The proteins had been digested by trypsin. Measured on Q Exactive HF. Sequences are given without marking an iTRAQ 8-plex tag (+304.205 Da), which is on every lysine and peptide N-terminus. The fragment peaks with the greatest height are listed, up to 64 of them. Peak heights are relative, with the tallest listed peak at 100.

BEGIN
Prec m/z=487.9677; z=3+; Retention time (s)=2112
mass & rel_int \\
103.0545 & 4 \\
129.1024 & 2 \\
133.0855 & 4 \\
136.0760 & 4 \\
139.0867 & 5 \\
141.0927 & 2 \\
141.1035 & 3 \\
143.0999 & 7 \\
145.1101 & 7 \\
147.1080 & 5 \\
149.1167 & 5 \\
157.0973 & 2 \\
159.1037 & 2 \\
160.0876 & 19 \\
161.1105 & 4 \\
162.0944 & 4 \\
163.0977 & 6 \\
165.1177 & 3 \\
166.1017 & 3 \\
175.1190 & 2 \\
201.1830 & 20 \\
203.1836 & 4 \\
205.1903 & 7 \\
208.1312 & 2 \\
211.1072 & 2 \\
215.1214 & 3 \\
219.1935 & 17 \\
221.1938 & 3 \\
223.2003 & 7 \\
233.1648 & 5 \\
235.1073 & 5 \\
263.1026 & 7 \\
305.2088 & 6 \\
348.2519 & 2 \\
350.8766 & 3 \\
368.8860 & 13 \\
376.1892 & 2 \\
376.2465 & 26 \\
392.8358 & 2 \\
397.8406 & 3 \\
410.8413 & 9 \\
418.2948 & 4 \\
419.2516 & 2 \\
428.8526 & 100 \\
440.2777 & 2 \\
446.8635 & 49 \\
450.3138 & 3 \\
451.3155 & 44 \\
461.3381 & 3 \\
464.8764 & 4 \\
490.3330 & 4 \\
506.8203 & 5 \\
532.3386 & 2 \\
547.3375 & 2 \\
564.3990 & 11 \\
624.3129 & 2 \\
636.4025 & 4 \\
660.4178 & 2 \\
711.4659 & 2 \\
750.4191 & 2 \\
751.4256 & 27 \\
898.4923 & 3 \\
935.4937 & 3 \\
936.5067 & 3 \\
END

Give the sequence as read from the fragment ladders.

The precursor ion (m/z 487.9677, charge 3+) has a neutral mass of 1460.881 Da.

Reading from the C-terminal end, the y series starts at water plus a proton (19.018):
y1 451.3155: +432.2977 = K(+304.21)
y2 564.3990: +113.0835 = L/I
y3 711.4659: +147.0669 = F
The gap from the last y ion to the whole peptide (MH+) is 750.42, which corresponds to an unread stretch

b ladder, starting at 1.007 for a proton, read from the N-terminus:
b1 376.2465: +375.2392 = A with the terminal +304.21
b3 636.4025: +260.1560 = a mass that would fit F + L/I
b4 751.4256: +115.0231 = D
b5 898.4923: +147.0667 = F
From the last b ion to the whole peptide (MH+, less water): 545.39 = a mass that would fit K(+304.21) + L/I

What the steps support is A<260.1560>DFLK; they leave the rest open. Leu and Ile weigh the same, so both are written L.

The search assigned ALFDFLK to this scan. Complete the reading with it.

- LF: calculated 260.152, observed 260.1560
Calculated mass 1460.885 Da; observed 1460.881 Da.

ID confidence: secure
Peak labels: 451.3155: y1; 564.3990: y2; 711.4659: y3; 376.2465: b1; 636.4025: b3; 751.4256: b4; 898.4923: b5; 348.2519: a1; 461.3381: a2; 305.2088: intact tag